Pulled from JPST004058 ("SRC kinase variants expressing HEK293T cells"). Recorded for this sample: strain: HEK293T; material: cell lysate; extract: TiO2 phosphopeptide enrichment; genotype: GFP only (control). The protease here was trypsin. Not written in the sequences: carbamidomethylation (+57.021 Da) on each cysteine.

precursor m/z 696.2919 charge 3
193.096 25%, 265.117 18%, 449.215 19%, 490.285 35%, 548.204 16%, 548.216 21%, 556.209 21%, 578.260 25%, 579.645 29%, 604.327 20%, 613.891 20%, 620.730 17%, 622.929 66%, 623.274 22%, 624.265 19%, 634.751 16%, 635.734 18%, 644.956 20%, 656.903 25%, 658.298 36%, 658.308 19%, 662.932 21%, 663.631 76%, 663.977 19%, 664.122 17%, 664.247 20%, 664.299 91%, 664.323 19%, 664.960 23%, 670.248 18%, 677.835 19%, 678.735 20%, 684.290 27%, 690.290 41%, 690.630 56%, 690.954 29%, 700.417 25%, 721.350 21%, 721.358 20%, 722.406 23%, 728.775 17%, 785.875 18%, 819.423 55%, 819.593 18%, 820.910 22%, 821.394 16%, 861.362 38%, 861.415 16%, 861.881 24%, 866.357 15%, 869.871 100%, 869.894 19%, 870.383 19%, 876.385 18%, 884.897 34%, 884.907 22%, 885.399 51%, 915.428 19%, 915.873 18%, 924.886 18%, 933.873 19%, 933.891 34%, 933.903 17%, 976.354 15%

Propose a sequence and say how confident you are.
GYES(ph)ESSRYESQNTELK
Confidence: confident, 98%

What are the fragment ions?
490.285 -> y4+, 604.327 -> y5+, 819.423 -> y7+, 677.835 -> y11++, 721.350 -> y12++, 785.875 -> y13++, 933.891 -> y15++, 622.929 -> y15+++, 976.354 -> b8+, 884.907 -> y15-H3PO4++, 924.886 -> y15-H2O++, 548.204 -> b5-H3PO4+, 193.096 -> a2+, 663.631 -> parent-H3PO4+++, 690.290 -> parent-H2O+++, 690.630 -> parent-NH3+++, 449.215 -> internal-RYE